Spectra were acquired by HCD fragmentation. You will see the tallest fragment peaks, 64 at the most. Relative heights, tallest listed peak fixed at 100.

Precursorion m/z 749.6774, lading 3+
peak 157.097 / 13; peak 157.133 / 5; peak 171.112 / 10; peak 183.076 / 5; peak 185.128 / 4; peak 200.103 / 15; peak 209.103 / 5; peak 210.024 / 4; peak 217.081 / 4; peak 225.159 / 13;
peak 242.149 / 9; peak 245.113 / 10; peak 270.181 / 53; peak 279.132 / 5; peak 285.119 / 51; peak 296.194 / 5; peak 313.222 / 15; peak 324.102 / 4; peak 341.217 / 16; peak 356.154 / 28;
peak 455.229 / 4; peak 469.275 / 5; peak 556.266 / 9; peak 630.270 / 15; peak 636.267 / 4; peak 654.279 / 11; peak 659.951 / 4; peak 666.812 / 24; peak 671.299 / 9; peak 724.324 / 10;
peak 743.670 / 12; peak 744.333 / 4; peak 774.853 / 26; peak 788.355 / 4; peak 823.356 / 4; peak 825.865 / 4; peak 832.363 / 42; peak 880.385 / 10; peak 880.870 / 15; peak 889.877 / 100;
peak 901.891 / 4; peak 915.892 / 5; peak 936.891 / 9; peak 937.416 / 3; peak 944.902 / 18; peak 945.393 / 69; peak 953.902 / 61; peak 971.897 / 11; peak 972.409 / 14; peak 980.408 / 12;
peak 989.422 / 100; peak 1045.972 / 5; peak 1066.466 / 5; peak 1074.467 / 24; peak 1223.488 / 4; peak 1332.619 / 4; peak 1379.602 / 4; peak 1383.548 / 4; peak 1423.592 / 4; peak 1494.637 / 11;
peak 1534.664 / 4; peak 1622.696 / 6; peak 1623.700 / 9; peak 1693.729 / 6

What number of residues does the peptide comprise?
20 residues long.

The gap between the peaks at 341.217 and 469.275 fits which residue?
Peak-to-peak difference 128.058; matches glutamine (Q), residue mass 128.059.

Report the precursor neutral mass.
By the relation M = (m/z − 1.00728) × 3, M is 2246.010 Da.

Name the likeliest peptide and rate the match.
VGLAQDDTDYNERVDTVAHE
Posterior probability: 0.99

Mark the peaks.
285.12: y2
356.15: y3
455.23: y4
556.27: y5
671.30: y6
1332.62: y11
666.81: y11^2
724.32: y12^2
774.85: y13^2
832.36: y14^2
889.88: y15^2
953.90: y16^2
989.42: y17^2
659.95: y17^3
1045.97: y18^2
1074.47: y19^2
157.10: b2
270.18: b3
341.22: b4
469.28: b5
823.36: y14-H2O^2
880.87: y15-H2O^2
944.90: y16-H2O^2
945.39: y16-NH3^2
980.41: y17-H2O^2
313.22: a4
743.67: p-H2O^3
157.13: int(LA-CO)
171.11: int(GL)
185.13: int(LA)
200.10: int(AQ)
209.10: int(AH)
217.08: int(DT)
242.15: int(GLA)